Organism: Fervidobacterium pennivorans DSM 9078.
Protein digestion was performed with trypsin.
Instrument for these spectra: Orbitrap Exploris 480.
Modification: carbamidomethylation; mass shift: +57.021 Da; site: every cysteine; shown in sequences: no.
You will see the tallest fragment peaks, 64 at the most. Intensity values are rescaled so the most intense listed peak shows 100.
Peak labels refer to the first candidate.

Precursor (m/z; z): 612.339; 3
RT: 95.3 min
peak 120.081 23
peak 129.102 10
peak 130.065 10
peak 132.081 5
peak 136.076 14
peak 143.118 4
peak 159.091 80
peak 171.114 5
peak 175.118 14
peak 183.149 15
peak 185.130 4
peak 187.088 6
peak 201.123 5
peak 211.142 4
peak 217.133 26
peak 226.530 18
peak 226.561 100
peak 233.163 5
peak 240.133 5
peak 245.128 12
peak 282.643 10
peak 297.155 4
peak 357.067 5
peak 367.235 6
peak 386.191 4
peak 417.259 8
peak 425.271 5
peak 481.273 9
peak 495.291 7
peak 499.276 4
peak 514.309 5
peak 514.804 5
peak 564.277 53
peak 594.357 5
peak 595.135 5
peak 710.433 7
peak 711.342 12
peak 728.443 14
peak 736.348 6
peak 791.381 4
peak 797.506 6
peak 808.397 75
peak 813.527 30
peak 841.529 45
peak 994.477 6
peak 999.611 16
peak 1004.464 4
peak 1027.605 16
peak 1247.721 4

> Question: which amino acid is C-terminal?
That is arginine (R).

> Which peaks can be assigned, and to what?
175.118 (y_1 +R), 564.277 (y_4 +PYE), 282.643 (y_4^2), 711.342 (y_5 +F), 808.397 (y_6 +P), 994.477 (y_7 +W), 417.259 (b_3 +LFR), 514.309 (b_4 +P), 728.443 (b_6 +IT), 841.529 (b_7 +L), 1027.605 (b_8 +W), 791.381 (y_6-17), 710.433 (b_6-18), 233.163 (a_2), 813.527 (a_7), 999.611 (a_8), 183.149 (int PI-28), 211.142 (int PI), 217.133 (int PF-28), 245.128 (int PF), 425.271 (int PITL), 120.081 (imm(F)), 136.076 (imm(Y)), 159.091 (imm(W))

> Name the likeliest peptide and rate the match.
1) LFRPITLWPFPYER (confidence 0.99)